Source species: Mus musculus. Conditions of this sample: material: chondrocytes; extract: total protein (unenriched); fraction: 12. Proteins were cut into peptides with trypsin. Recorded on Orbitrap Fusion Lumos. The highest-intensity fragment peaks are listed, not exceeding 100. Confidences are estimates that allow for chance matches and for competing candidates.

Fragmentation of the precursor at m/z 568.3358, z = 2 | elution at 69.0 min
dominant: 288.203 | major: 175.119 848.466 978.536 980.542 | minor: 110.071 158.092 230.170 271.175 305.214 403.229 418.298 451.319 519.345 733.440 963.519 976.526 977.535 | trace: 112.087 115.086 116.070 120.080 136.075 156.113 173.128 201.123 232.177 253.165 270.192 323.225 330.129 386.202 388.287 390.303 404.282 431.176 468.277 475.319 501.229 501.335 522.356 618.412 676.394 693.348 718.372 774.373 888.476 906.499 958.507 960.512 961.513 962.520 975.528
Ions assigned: y1 = 175.119; y2 = 288.203; y3 = 403.229; y6 = 718.372; b1 = 418.298; b2 = 519.345; b3 = 618.412; b4 = 733.440; b5 = 848.466; y1-NH3 = 158.092; y2-H2O = 270.192; y2-NH3 = 271.175; y3-NH3 = 386.202; y4-NH3 = 501.229; b2-H2O = 501.335; a1 = 390.303; internal TV-CO = 173.128; internal TV = 201.123; internal VDD = 330.129; internal TVDD = 431.176; imm. R-NH3 = 112.087; tag ion = 305.214
Candidate: (tmtpro)-LTVDDIR - 99%
Modifications: a TMTpro tag on the N-terminus
Theoretical neutral mass: 1134.6569 Da
Precursor mass error: +0.1 ppm
Intensity explained: 64%
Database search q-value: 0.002
From protein: Glucose-6-phosphate 1-dehydrogenase X (G6pdx, Q00612)
Species: Mus musculus
Order not fixed by the main ion series: none